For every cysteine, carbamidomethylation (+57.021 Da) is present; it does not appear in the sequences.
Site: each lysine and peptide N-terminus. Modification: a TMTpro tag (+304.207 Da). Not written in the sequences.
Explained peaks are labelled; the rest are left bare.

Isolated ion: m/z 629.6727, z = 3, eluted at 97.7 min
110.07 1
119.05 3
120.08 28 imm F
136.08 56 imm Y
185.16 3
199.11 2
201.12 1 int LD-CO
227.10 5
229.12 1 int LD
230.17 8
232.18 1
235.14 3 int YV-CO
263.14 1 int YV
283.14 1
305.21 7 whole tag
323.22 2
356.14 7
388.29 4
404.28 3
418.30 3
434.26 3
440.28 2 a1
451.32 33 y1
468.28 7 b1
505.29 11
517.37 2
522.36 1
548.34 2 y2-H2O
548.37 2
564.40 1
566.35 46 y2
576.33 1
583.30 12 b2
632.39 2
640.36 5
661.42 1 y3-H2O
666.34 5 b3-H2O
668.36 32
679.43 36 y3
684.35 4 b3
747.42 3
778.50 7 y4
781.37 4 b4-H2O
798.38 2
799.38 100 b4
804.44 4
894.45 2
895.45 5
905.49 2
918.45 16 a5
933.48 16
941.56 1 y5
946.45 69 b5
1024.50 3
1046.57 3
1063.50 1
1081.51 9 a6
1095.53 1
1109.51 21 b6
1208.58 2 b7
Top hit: YDTDFYVLDK
Estimated confidence: firm, 99%
Modified residues: only the fixed ones
Error: +0.2 ppm
Intensity explained: 76%
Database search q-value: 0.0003
Protein: Aspartate--tRNA ligase, cytoplasmic (Dars1, Q922B2)
Taxon: Mus musculus
Residues whose order the peaks leave open: none

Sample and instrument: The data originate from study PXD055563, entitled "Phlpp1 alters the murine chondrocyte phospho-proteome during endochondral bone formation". The sample material stems from Mus musculus. Conditions of this sample: material: chondrocytes; extract: total protein (unenriched); fraction: 01. Digestion protease: trypsin. Acquired on Orbitrap Fusion Lumos.